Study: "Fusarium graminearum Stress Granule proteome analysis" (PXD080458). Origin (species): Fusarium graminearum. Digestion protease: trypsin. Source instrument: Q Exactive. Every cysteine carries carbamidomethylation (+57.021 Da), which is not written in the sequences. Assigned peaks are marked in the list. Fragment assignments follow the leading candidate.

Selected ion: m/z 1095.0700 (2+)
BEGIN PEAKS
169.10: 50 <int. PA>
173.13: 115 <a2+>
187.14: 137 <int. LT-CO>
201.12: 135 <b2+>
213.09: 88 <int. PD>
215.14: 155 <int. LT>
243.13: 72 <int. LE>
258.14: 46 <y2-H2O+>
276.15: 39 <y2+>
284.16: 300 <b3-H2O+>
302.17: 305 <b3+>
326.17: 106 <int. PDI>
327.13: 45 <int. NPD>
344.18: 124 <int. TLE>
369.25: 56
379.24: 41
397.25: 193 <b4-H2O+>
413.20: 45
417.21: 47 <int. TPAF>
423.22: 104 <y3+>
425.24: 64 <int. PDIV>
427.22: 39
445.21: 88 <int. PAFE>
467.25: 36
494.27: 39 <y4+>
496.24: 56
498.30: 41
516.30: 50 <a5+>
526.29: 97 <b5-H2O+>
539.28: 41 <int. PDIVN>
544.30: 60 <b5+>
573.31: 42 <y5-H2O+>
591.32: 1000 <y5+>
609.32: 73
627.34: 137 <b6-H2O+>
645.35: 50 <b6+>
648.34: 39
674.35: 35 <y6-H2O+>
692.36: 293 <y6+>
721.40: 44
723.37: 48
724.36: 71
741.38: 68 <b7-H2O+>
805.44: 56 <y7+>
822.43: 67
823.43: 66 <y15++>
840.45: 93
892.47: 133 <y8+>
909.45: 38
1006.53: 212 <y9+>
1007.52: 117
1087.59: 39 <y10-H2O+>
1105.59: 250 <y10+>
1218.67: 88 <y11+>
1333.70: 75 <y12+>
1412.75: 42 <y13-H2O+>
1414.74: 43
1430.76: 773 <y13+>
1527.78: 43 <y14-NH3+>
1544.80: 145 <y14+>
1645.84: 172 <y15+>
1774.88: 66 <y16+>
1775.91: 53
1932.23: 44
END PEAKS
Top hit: SLTLETNPDIVNSLTPAFEK, 99%
Modifications: none
Theoretical neutral mass: 2188.1263 Da